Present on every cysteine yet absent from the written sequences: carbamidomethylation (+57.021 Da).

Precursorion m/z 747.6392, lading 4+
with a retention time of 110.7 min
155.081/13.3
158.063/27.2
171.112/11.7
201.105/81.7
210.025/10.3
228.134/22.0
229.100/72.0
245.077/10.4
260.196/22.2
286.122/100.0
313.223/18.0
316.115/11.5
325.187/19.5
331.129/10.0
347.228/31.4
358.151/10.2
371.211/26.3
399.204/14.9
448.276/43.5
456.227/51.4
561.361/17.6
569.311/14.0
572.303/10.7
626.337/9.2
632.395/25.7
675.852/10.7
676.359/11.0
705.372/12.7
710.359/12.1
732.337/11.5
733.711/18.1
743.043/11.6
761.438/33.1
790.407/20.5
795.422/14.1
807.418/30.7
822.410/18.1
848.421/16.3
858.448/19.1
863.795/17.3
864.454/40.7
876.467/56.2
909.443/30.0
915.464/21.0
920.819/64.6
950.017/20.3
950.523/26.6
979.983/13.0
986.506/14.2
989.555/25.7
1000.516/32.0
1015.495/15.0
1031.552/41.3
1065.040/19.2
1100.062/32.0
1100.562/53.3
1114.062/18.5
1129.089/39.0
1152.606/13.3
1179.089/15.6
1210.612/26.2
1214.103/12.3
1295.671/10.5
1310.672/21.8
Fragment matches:
| m/z | ion |
|---|---|
| 260.20 | y2 |
| 347.23 | y3 |
| 448.28 | y4 |
| 561.36 | y5 |
| 632.40 | y6 |
| 761.44 | y7 |
| 876.47 | y8 |
| 989.56 | y9 |
| 1152.61 | y10 |
| 1310.67 | y12 |
| 705.37 | y13++ |
| 950.02 | y17++ |
| 1031.55 | y18++ |
| 733.71 | y19+++ |
| 863.80 | y23+++ |
| 676.36 | y24++++ |
| 158.06 | b1 |
| 229.10 | b2 |
| 286.12 | b3 |
| 399.20 | b4 |
| 456.23 | b5 |
| 569.31 | b6 |
| 1114.06 | b20++ |
| 743.04 | b20+++ |
| 1214.10 | b22++ |
| 858.45 | y8-H2O |
| 201.11 | a2 |
| 371.21 | a4 |
| 171.11 | int. GL |
| 228.13 | int. GLG |
| 245.08 | int. DE |
| 316.12 | int. DEA |
| 358.15 | int. YGH |
| 950.52 | y17++ isotope |
Possible sequences:
1) [Delta:H(2)C(2)]-MAGLGLYGHYVRPHVGTYLDEAITSIK, fairly confident
PTMs: an acetaldehyde adduct on the N-terminus
Monoisotopic mass: 2986.5375 Da
Mass error: -3.3 ppm
Intensity explained: 59%
Stretches of unproven order: Y7-G8, V11-H14, G16-T17, I26-K27

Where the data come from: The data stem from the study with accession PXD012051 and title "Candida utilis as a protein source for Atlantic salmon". Sampled organism(s): Salmo salar. Sample details: material: blood plasma. Cleaved with trypsin. The instrument in this experiment was Q Exactive.